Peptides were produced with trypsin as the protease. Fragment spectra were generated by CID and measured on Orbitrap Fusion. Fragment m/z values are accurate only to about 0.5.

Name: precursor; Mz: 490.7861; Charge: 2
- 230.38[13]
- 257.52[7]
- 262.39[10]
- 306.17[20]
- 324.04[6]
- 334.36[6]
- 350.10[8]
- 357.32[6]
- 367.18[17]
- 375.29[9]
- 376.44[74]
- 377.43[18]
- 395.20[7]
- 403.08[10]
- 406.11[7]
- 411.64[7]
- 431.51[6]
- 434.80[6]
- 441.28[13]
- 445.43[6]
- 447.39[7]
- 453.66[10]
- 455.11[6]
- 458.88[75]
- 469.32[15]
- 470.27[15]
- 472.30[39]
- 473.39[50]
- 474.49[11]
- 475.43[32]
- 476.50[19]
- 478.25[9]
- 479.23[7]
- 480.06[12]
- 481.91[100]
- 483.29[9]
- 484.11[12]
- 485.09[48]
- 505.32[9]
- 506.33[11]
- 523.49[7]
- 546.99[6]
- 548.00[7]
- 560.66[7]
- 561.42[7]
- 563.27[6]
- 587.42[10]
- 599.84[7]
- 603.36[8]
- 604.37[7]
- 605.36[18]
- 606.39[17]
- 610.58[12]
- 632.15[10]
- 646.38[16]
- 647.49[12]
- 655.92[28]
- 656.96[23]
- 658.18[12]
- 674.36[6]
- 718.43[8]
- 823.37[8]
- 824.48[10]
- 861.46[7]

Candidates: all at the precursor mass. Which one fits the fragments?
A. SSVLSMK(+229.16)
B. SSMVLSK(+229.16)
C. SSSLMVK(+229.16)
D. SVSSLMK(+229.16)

(C)
The number of matched b and y ions is 4 for A, 4 for B, 8 for C and 4 for D.

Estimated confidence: highly likely, 95%
Fragment ions: {"p-H2O++": 481.91, "y1": 376.44, "y2": 475.43, "b6": 605.36, "y1 isotope": 377.43, "b5": 506.33, "b3": 262.39, "b6-H2O": 587.42, "b4": 375.29, "y6++": 447.39, "b4-H2O": 357.32}